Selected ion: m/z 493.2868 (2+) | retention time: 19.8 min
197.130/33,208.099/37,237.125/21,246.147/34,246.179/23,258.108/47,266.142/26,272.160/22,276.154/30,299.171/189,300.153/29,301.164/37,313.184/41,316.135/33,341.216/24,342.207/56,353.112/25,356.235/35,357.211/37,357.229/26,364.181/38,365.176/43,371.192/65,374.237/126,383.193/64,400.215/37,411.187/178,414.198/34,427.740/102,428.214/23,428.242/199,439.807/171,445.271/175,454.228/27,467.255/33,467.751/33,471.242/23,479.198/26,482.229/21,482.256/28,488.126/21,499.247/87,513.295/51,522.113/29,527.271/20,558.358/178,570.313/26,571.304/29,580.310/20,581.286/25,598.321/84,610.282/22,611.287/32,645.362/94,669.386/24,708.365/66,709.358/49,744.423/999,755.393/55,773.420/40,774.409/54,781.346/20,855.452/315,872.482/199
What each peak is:
  246.179 y2
  299.171 b3
  300.153 int GEI
  313.184 int IAQ
  357.211 y3-NH3
  371.192 int GEIA
  374.237 y3
  400.215 a4
  411.187 b4-NH3
  427.740 y8-H2O 2+
  428.214 b4
  428.242 y4-NH3
  445.271 y4
  558.358 y5
  669.386 y6-H2O
  744.423 y7
  855.452 y8-NH3
  872.482 y8
Assignment: LQGEIAQVK, probability 99%
PTMs: none; Calculated mass: 984.5604 Da; Share of listed intensity explained: 61%; Cleavages seen: 7 of 8; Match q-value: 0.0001; Protein match: Keratin 2 (KRT2, G3MZ71); Protein positions: 406-414; Protein's organism: Bos taurus

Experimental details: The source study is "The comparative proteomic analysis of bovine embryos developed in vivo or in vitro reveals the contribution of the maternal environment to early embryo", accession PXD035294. The sample derives from Bos taurus. Conditions of this sample: material: pool of 4 embryos; time: 8-12 cell stage. Cleaved with trypsin. The data come from timsTOF.